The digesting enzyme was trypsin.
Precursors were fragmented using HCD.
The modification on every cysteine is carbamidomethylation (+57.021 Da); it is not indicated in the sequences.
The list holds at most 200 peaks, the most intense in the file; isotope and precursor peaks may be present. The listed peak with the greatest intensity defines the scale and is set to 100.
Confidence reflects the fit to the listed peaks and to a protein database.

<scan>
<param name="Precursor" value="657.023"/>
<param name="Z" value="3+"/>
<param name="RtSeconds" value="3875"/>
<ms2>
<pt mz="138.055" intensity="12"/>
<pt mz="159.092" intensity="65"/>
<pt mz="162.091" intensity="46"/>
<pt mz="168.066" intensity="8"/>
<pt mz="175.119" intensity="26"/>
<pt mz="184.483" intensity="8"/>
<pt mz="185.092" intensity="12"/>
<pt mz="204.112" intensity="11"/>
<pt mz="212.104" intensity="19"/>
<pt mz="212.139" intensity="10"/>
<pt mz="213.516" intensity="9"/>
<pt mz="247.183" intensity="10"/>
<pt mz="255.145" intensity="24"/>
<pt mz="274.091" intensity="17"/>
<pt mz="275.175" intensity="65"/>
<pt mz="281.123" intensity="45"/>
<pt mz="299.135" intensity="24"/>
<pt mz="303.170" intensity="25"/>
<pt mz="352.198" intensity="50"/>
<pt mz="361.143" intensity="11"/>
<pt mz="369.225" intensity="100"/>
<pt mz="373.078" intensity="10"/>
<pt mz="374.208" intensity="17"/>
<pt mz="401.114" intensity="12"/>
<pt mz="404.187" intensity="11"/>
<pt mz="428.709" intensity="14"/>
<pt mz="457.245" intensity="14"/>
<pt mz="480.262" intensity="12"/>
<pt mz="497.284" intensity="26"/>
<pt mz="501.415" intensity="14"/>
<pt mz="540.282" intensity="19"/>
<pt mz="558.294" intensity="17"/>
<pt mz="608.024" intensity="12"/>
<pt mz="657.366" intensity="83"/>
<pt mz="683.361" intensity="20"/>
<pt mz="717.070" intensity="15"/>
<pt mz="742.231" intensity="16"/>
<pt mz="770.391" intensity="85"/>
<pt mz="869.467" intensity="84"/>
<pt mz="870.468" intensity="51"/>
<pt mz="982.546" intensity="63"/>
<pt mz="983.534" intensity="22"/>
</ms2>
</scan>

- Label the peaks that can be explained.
  175.119 = y1+, 369.225 = y3+, 497.284 = y4+, 683.361 = y5+, 770.391 = y6+, 869.467 = y7+, 982.546 = y8+, 303.170 = b2+, 374.208 = b3+, 255.145 = y2-NH3+, 352.198 = y3-NH3+, 480.262 = y4-NH3+, 457.245 = b4-H2O+, 558.294 = b5-H2O+, 162.091 = a1+, 275.175 = a2+, 212.104 = internal PN, 281.123 = internal PNS-H2O, 299.135 = internal PNS, 159.092 = immonium W, 870.468 = y7+ isotope

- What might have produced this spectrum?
  [+42.0106]-FLATTPNSLLVSWQPPR, 0.99

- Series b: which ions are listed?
  b2 and b3.

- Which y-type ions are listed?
  y1, y3, y4, y5, y6, y7 and y8.

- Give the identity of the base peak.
  The signal at m/z 369.225 corresponds to y3+, namely the last 3 residues (PPR), charge 1+.